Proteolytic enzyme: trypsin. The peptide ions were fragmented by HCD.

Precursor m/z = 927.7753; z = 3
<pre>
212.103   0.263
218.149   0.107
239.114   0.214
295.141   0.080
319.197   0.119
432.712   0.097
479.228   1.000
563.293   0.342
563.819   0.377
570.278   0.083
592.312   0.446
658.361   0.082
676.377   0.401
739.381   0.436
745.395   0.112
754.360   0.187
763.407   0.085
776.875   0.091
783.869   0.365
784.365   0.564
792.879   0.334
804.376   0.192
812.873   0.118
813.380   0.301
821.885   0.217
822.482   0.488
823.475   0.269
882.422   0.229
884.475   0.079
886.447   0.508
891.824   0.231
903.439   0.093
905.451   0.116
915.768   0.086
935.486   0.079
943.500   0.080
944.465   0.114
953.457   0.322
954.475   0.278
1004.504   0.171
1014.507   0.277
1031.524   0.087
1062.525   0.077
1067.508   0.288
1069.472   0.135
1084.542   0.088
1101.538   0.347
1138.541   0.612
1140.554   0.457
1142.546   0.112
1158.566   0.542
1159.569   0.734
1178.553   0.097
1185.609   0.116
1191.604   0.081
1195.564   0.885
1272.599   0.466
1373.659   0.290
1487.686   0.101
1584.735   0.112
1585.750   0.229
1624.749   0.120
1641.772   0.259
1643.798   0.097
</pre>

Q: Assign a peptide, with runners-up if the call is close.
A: HTGSGILSMANAGPNTNGSQFFIC(+57.02)TAK, 0.99

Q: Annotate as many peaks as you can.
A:
y2	218.149
y3	319.197
y4	479.228
y5	592.312
y6	739.381
y7	886.447
y8	1014.507
y9	1101.538
y10	1158.566
y11	1272.599
y12	1373.659
y13	1487.686
y14	1584.735
y14++	792.879
y15	1641.772
b2	239.114
b12	1140.554
y14-H2O++	783.869
y14-NH3++	784.365
y15-NH3	1624.749
y15-NH3++	812.873
int. PN	212.103
y10 isotope	1159.569

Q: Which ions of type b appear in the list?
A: b2 and b12.

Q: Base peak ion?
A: m/z: 479.228 | Ion: y4 | Description: the last 4 residues (CTAK), charge 1+

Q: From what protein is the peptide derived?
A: Peptidyl-prolyl cis-trans isomerase A-like 4G (PPIAL4G, P0DN37), residues 92 to 118 (not unique: other genes encoding it, 1).

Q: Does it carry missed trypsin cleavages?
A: No missed cleavages.